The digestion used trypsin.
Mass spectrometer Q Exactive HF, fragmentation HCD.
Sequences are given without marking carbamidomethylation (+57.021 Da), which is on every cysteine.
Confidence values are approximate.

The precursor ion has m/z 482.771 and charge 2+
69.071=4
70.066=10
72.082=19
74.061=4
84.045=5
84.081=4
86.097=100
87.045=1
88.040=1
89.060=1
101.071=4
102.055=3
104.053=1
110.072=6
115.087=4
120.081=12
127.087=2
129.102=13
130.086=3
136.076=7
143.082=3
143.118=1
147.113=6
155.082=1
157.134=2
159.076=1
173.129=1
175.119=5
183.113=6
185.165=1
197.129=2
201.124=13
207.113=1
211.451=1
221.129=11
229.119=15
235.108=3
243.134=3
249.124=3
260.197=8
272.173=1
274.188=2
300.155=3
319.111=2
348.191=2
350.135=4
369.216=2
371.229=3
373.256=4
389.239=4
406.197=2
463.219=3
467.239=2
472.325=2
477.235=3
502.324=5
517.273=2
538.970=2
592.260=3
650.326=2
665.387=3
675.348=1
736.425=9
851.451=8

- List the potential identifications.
  * IDAYIELK (99%)

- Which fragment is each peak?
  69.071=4 unassigned
70.066=10 unassigned
72.082=19 unassigned
74.061=4 unassigned
84.045=5 imm E-H2O
84.081=4 imm K-NH3
86.097=100 imm L/I
87.045=1 unassigned
88.040=1 imm D
89.060=1 unassigned
101.071=4 unassigned
102.055=3 imm E
104.053=1 unassigned
110.072=6 unassigned
115.087=4 unassigned
120.081=12 unassigned
127.087=2 unassigned
129.102=13 y1-H2O
130.086=3 y1-NH3
136.076=7 imm Y
143.082=3 unassigned
143.118=1 unassigned
147.113=6 y1
155.082=1 unassigned
157.134=2 unassigned
159.076=1 unassigned
173.129=1 unassigned
175.119=5 unassigned
183.113=6 unassigned
185.165=1 unassigned
197.129=2 unassigned
201.124=13 a2
207.113=1 int(AY-CO)
211.451=1 unassigned
221.129=11 unassigned
229.119=15 b2
235.108=3 int(AY)
243.134=3 int(IE)
249.124=3 unassigned
260.197=8 y2
272.173=1 unassigned
274.188=2 unassigned
300.155=3 b3
319.111=2 unassigned
348.191=2 int(AYI)
350.135=4 int(DAY)
369.216=2 unassigned
371.229=3 y3-H2O
373.256=4 unassigned
389.239=4 y3
406.197=2 int(YIE)
463.219=3 b4
467.239=2 unassigned
472.325=2 unassigned
477.235=3 int(AYIE)
502.324=5 y4
517.273=2 unassigned
538.970=2 unassigned
592.260=3 unassigned
650.326=2 unassigned
665.387=3 y5
675.348=1 unassigned
736.425=9 y6
851.451=8 y7

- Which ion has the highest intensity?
  The m/z 86.097 peak is imm L/I, meaning the immonium ion of leucine or isoleucine.